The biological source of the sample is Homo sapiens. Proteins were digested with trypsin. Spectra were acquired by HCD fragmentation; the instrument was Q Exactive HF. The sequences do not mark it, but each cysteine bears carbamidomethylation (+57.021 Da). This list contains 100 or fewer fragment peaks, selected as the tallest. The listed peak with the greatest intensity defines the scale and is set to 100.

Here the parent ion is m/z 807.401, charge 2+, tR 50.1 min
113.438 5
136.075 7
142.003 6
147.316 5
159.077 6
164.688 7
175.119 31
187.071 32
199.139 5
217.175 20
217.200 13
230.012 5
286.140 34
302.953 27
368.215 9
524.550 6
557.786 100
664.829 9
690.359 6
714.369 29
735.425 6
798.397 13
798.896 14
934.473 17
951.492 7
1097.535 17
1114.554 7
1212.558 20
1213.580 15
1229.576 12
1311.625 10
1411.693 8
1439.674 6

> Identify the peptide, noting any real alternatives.
  GEVVDYSEQYRIR (prob. 99%)

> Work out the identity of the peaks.
- y1 +R, 175.119
- y5, 735.425
- y7 +SE, 951.492
- y8 +Y, 1114.554
- y8^2+, 557.786
- y9 +D, 1229.576
- y10^2+ +V, 664.829
- y11^2+ +V, 714.369
- b2 +GE, 187.071
- b3 +V, 286.140
- b12, 1439.674
- y7-NH3, 934.473
- y8-NH3, 1097.535
- y9-NH3, 1212.558
- y10-NH3, 1311.625
- a2, 159.077
- precursor-H2O^2+, 798.397
- precursor-NH3^2+, 798.896
- Y immonium, 136.075

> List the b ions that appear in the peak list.
b2, b3 and b12.

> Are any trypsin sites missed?
It contains 1, located after R11.